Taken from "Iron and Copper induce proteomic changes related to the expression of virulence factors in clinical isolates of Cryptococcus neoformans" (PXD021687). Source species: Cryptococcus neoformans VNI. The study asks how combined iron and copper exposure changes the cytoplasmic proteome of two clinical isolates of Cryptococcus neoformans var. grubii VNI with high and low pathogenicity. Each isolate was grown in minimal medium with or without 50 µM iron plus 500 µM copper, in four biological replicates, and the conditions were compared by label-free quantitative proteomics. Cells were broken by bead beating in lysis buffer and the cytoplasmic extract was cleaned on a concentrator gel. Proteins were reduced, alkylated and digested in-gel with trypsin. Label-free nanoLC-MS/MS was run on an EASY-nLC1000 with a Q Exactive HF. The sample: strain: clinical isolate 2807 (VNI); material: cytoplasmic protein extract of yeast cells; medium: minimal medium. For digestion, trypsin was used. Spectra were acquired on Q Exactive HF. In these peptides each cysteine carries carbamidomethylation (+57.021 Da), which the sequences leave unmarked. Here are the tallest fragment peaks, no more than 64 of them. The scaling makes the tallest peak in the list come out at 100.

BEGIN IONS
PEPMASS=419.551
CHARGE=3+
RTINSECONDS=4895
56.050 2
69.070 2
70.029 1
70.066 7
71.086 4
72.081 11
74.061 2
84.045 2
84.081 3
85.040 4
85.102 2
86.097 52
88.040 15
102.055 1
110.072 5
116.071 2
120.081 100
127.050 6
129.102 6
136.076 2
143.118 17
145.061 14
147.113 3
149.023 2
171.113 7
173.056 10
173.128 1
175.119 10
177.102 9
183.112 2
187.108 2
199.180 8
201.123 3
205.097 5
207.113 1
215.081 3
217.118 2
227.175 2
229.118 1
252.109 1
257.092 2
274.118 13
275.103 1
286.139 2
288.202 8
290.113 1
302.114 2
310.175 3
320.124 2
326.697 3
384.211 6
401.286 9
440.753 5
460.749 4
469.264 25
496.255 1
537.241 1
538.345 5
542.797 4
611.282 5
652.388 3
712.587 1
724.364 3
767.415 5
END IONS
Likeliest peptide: DGFGLDNHLLR (confidence 0.99)
Formula: C55H85N17O17
Theoretical neutral mass: 1255.6309 Da
Matched intensity: 76%
Cleavages seen: 9 of 10
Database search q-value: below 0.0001
Observed mass: 1255.631 Da
Peak labels: 86.097: L/I immonium; 88.040: a1; 110.072: H immonium; 120.081: F immonium; 143.118: int GL-CO; 145.061: a2; 171.113: int GL; 173.056: b2; 175.119: y1; 177.102: int GF-CO; 199.180: int LL-CO; 201.123: int LD-CO; 205.097: int GF; 227.175: int LL; 229.118: int LD; 252.109: int NH; 286.139: int GLD; 288.202: y2; 302.114: b3-H2O; 320.124: b3; 326.697: y5 2+; 384.211: y6 2+; 401.286: y3; 440.753: y7 2+; 460.749: y8-NH3 2+; 469.264: y8 2+; 538.345: y4; 542.797: y9 2+; 652.388: y5; 767.415: y6